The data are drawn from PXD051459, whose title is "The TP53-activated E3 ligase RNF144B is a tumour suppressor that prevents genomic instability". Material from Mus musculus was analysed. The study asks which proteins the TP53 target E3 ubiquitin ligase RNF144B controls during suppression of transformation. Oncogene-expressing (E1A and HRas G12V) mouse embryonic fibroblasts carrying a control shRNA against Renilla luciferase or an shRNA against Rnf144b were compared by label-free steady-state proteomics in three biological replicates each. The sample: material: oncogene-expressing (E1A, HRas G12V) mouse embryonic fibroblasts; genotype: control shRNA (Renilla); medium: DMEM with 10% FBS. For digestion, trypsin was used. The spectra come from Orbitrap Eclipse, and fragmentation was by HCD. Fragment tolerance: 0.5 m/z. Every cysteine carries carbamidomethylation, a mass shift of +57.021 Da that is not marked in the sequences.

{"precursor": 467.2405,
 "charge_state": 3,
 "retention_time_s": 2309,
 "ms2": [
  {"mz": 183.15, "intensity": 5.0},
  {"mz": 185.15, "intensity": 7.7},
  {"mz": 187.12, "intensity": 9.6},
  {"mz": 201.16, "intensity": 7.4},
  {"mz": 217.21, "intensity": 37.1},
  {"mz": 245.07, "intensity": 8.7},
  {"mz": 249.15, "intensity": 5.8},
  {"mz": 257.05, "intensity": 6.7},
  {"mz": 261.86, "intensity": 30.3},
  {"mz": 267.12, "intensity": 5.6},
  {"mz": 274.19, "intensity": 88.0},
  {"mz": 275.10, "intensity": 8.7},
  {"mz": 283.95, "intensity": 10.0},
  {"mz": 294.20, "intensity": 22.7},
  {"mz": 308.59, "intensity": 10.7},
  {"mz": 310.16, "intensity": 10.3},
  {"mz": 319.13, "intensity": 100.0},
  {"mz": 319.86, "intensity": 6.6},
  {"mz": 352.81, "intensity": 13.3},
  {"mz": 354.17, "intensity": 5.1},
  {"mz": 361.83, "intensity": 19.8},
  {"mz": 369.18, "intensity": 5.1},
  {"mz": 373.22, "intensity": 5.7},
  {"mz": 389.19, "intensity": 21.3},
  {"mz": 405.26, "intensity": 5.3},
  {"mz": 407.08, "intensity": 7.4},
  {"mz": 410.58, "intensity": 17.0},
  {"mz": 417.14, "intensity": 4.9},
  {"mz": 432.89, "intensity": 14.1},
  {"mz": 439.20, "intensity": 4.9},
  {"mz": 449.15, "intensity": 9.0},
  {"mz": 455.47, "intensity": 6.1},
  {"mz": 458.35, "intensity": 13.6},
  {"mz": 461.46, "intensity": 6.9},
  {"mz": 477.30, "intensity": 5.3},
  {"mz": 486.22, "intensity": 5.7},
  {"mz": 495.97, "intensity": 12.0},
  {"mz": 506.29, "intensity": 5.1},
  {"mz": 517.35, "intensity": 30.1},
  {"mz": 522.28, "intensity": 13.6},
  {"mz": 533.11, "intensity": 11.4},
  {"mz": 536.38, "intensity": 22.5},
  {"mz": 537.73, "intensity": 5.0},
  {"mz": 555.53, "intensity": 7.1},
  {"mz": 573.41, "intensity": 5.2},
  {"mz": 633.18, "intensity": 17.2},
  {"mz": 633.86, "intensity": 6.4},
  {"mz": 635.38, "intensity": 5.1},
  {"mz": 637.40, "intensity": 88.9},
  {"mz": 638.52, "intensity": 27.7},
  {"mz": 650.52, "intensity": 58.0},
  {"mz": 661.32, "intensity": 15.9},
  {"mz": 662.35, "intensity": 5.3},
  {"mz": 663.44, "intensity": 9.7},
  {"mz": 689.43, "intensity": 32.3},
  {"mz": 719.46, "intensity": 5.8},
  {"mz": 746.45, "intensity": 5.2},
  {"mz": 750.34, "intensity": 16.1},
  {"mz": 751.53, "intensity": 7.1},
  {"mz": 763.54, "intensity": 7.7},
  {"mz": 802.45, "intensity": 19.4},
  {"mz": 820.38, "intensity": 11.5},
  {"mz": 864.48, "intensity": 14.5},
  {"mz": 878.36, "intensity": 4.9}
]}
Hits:
1. RHLDDINFDVR (99%)
Chemical formula: C60H94N20O19
Calculated mass: 1398.7004 Da
Mass error: -0.5 ppm
Intensity explained: 54%
Bond coverage: 7 of 10
Taxon: Mus musculus
Residues the ladder does not order: R1-H2, L3-D4, V10-R11
Labelled peaks: 274.19 (y2) | 389.19 (y3) | 536.38 (y4) | 650.52 (y5) | 763.54 (y6) | 294.20 (b2) | 522.28 (b4) | 261.86 (b4++) | 637.40 (b5) | 319.13 (b5++) | 750.34 (b6) | 864.48 (b7) | 432.89 (b7++) | 506.29 (b8++) | 746.45 (y6-NH3) | 310.16 (b5-H2O++) | 638.52 (b5 13C) | 751.53 (b6 13C)